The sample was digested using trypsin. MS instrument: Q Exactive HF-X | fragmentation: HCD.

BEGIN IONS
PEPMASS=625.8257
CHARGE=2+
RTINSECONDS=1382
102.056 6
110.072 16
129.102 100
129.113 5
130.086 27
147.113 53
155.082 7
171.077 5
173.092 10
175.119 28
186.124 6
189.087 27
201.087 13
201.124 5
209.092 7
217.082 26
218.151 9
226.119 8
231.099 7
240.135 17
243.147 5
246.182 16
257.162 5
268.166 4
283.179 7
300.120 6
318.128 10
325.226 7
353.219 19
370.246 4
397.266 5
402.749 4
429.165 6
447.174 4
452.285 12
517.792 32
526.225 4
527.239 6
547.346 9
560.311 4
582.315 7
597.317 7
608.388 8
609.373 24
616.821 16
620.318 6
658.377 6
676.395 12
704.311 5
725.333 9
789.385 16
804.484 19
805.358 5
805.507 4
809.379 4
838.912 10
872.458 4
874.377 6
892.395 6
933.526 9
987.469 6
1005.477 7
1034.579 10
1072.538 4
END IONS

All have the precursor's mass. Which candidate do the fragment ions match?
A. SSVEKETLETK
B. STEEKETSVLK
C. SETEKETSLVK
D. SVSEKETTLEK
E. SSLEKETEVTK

C, peptide SETEKETSLVK. Ion types: b and y; matched: 2 for A, 13 for B, 17 for C, 2 for D and 2 for E.

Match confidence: 99%
Peak labels: 147.113 is y1, 246.182 is y2, 547.346 is y5, 676.395 is y6, 804.484 is y7, 402.749 is y7 2+, 933.526 is y8, 1034.579 is y9, 517.792 is y9 2+, 582.315 is y10 2+, 217.082 is b2, 318.128 is b3, 447.174 is b4, 704.311 is b6, 805.358 is b7, 892.395 is b8, 1005.477 is b9, 129.102 is y1-H2O, 130.086 is y1-NH3, 658.377 is y6-H2O, 300.120 is b3-H2O, 429.165 is b4-H2O, 874.377 is b8-H2O, 987.469 is b9-H2O, 189.087 is a2, 616.821 is precursor-H2O 2+, 201.124 is int. SL, 231.099 is int. ET, 102.056 is Imm-E